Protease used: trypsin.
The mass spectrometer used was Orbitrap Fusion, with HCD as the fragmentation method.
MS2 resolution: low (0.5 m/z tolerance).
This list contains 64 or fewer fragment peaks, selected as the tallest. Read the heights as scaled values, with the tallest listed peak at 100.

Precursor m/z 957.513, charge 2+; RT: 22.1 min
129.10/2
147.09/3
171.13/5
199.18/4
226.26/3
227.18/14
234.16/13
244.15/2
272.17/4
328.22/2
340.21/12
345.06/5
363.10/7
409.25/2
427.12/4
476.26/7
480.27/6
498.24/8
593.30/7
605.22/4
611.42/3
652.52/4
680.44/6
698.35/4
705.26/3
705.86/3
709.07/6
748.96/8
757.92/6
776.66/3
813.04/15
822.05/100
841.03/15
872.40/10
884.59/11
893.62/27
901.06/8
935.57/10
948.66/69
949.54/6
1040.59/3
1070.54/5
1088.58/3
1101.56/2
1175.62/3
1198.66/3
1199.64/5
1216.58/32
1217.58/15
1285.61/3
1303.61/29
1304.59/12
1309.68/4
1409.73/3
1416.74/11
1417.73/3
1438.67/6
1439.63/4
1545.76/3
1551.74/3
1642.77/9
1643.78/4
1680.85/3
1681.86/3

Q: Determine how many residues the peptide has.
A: 17 residues.

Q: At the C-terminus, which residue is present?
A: K, that is, lysine.

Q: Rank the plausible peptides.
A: LGTPELSPTERKELESK [0.99]

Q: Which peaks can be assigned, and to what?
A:
822.05 y14++
948.66 precursor-H2O++
1216.58 y10+
1303.61 y11+
813.04 y14-H2O++
1217.58 y10+ isotope
841.03 b15++
234.16 y2+
1304.59 y11+ isotope
884.59 b16++
1416.74 y12+
872.40 y7-NH3+ or y15++
1642.77 y14+
901.06 y16++
498.24 b5+
476.26 y4+
363.10 y3+
593.30 b6-H2O+
1438.67 b13+
709.07 y12++
680.44 b7-H2O+
480.27 b5-H2O+
171.13 b2+
345.06 y3-H2O+
1199.64 y10-NH3+
652.52 y11++
1643.78 y14+ isotope
605.22 y5+
1309.68 b12+
272.17 b3+
1439.63 b13+ isotope
698.35 b7+
1417.73 y12+ isotope
1680.85 b15+
1198.66 y10-H2O+
147.09 y1+
611.42 b6+
1681.86 b15+ isotope
1551.74 b14+
1545.76 y13+
1285.61 y11-H2O+
244.15 a3+
1101.56 y9-H2O+
129.10 y1-H2O+

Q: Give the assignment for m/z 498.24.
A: At m/z 498.24: b5+, corresponding to the first 5 residues (LGTPE), charge 1+.

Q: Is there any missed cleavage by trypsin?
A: 2, C-terminal to R11 and K12.

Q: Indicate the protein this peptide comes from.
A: Acetyl-CoA carboxylase 1 (Acaca, Q5SWU9), residues 2150 to 2166.